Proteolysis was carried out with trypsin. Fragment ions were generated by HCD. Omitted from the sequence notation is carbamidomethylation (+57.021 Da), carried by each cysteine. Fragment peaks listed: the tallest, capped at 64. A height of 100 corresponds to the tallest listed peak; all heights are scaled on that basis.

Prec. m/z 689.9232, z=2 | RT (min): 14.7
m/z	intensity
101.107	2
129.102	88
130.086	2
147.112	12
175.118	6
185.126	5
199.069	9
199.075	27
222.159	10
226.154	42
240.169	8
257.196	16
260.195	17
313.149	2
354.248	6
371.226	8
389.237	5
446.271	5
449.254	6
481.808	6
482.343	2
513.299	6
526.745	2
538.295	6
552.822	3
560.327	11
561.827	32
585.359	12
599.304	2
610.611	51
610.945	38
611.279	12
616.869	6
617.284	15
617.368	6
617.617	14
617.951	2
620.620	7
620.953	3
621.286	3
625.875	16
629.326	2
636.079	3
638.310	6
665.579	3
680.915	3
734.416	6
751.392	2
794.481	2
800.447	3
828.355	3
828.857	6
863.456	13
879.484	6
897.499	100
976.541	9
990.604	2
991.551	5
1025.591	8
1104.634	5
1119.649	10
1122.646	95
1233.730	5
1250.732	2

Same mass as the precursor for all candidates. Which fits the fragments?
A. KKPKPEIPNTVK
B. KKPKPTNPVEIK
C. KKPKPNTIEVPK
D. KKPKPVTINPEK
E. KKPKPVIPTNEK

Answer: B (KKPKPTNPVEIK). Matched b and y ions by option: 14 for A, 22 for B, 16 for C, 14 for D and 14 for E.

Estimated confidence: 99%
Peaks accounted for:
- y1, 147.112
- y2, 260.195
- y3, 389.237
- y5, 585.359
- y7, 800.447
- y8, 897.499
- y8^2, 449.254
- y9, 1025.591
- y9^2, 513.299
- y10, 1122.646
- y10^2, 561.827
- y11, 1250.732
- y11^2, 625.875
- b2, 257.196
- b3, 354.248
- b4, 482.343
- b7, 794.481
- b8^2, 446.271
- b9, 990.604
- b10, 1119.649
- b10^2, 560.327
- b11^2, 616.869
- y1-18, 129.102
- y1-17, 130.086
- y3-18, 371.226
- y8-18, 879.484
- y10-18, 1104.634
- y10-18^2, 552.822
- b2-17, 240.169
- a1, 101.107
- precursor-18^2, 680.915
- int. KP, 226.154
- int. PTN, 313.149
- int. PKPTN, 538.295
- int. PTNPVE, 638.310
- b11^2 M+1, 617.368